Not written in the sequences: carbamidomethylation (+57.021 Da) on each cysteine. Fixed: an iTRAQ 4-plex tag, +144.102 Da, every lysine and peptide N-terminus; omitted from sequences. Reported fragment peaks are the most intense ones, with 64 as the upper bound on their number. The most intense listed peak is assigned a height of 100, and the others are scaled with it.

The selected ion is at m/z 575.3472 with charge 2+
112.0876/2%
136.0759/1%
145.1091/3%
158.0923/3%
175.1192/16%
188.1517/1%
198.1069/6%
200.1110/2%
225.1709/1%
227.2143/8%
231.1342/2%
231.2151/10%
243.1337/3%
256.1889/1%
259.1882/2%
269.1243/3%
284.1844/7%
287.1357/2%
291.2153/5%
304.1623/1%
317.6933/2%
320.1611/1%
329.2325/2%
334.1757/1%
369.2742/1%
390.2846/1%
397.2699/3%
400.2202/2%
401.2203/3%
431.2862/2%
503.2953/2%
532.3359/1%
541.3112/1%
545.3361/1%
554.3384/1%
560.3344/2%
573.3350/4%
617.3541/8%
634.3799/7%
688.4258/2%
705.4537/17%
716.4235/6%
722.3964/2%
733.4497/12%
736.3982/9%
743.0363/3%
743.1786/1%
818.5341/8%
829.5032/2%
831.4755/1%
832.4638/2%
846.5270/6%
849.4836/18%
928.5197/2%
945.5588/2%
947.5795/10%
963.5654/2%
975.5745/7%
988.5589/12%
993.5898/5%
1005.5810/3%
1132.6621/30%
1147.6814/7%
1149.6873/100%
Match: RIYGVLER (prob. 99%)
Precursor error: +0.9 ppm; Cleavages seen: 7 of 7; From protein: Small ribosomal subunit protein uS4 (rpsD, Q5F5V1); Location: 63-70; Taxon: Neisseria gonorrhoeae; Neutral mass: 1148.680 Da; Order not shown by the fragments: none
Matched peaks:
112.0876/2% R-NH3 immonium
136.0759/1% Y immonium
145.1091/3% intact tag
158.0923/3% y1-NH3
175.1192/16% y1
188.1517/1% unassigned
198.1069/6% unassigned
200.1110/2% unassigned
225.1709/1% unassigned
227.2143/8% unassigned
231.1342/2% unassigned
231.2151/10% unassigned
243.1337/3% unassigned
256.1889/1% unassigned
259.1882/2% unassigned
269.1243/3% unassigned
284.1844/7% unassigned
287.1357/2% y2-NH3
291.2153/5% unassigned
304.1623/1% y2
317.6933/2% b4^2
320.1611/1% int YGV
329.2325/2% unassigned
334.1757/1% int IYG
369.2742/1% unassigned
390.2846/1% unassigned
397.2699/3% b2-NH3
400.2202/2% y3-NH3
401.2203/3% unassigned
431.2862/2% unassigned
503.2953/2% unassigned
532.3359/1% unassigned
541.3112/1% unassigned
545.3361/1% unassigned
554.3384/1% unassigned
560.3344/2% b3-NH3
573.3350/4% y5
617.3541/8% b4-NH3
634.3799/7% b4
688.4258/2% unassigned
705.4537/17% a5
716.4235/6% b5-NH3
722.3964/2% unassigned
733.4497/12% b5
736.3982/9% y6
743.0363/3% unassigned
743.1786/1% unassigned
818.5341/8% a6
829.5032/2% b6-NH3
831.4755/1% y7-H2O
832.4638/2% y7-NH3
846.5270/6% b6
849.4836/18% y7
928.5197/2% unassigned
945.5588/2% unassigned
947.5795/10% a7
963.5654/2% unassigned
975.5745/7% b7
988.5589/12% unassigned
993.5898/5% unassigned
1005.5810/3% unassigned
1132.6621/30% unassigned
1147.6814/7% unassigned
1149.6873/100% precursor

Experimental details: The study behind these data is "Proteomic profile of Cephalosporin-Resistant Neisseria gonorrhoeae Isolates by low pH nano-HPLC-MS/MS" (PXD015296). Source organism: Neisseria gonorrhoeae. Sample conditions: material: cells; medium: GC agar; time: 20 h growth; extract: whole-cell lysate, tryptic peptides; itraq channels: reference strain ATCC 49226 (114) and three cephalosporin-resistant clinical isolates (115, 116, 117). Digestion protease: trypsin. Data were collected on Q Exactive.